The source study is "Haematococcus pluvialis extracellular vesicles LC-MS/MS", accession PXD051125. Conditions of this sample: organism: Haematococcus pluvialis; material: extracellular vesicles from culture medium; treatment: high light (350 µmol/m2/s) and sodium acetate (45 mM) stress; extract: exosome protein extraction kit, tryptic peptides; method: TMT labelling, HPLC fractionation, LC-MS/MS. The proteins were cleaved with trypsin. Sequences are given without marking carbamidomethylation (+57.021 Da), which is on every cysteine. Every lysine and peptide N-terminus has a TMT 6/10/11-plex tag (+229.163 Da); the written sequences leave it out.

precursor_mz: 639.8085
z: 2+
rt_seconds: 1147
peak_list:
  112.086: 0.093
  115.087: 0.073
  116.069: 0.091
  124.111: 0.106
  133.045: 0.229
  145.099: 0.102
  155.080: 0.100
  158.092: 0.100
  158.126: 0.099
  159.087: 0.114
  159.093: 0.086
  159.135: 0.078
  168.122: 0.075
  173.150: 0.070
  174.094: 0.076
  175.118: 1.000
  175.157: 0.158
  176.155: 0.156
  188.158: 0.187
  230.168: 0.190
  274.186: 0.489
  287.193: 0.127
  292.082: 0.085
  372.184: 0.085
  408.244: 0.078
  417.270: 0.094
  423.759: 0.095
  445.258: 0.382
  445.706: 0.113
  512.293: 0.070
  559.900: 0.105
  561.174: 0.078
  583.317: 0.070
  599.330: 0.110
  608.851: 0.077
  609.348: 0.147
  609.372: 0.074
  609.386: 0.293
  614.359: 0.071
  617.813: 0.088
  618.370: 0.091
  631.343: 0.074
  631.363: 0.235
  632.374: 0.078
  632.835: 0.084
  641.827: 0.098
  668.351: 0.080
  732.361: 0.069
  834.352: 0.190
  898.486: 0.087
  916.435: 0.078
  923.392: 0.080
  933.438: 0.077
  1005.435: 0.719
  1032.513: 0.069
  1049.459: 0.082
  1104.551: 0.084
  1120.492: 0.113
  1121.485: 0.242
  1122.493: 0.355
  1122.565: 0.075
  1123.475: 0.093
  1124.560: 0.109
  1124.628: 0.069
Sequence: GASPGCMDVR
Posterior probability: 0.99
Mods: only the fixed ones; Theoretical neutral mass: 1277.6059 Da; Explained intensity: 40%; Bond coverage: 5 of 9; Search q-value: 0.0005; Precursor neutral mass: 1277.602 Da; Residues whose order the peaks leave open: A2-S3, P4-G5, C6-D8
Annotated peaks: 175.118 y1, 274.186 y2, 834.352 y7, 287.193 b1, 445.258 b3, 599.330 b5, 1005.435 b8, 158.092 y1-NH3, 372.184 y3-NH3, 417.270 a3, 561.174 internal-PGCMD, 112.086 Imm-R-NH3, 230.168 tag ion